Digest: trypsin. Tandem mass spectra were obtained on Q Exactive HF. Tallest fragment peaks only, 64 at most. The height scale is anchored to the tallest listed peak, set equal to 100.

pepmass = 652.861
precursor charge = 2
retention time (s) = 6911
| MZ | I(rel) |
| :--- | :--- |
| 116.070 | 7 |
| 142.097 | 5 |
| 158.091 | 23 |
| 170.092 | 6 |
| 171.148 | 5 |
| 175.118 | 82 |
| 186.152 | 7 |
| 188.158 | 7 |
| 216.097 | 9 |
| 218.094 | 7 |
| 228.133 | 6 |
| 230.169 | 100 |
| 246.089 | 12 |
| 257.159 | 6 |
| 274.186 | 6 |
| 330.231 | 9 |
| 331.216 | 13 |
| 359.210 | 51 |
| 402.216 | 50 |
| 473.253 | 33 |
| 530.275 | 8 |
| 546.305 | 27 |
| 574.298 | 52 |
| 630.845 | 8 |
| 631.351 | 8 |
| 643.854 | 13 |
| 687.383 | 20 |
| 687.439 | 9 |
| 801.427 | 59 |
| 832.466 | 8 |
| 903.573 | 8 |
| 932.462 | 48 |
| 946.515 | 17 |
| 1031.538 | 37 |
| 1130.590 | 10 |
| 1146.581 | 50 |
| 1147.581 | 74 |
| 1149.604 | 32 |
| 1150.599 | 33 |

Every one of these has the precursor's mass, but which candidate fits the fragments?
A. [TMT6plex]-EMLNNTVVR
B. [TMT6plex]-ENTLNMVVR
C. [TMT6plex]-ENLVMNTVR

Option: B; peptide: [TMT6plex]-ENTLNMVVR. Counting the matched b and y ions gives 7 for A, 12 for B and 8 for C.

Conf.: confident, 99%
Fragment ions: 158.09 [y1-NH3]; 175.12 [y1]; 216.10 [NT internal]; 218.09 [NM-CO internal]; 228.13 [LN internal]; 230.17 [tag ion]; 246.09 [NM internal]; 257.16 [y2-NH3]; 274.19 [y2]; 331.22 [a1]; 359.21 [b1]; 473.25 [b2]; 546.31 [a3]; 574.30 [b3]; 643.85 [prec-H2O(2+)]; 687.38 [b4]; 801.43 [b5]; 832.47 [y7]; 932.46 [b6]; 946.52 [y8]; 1031.54 [b7]; 1130.59 [b8]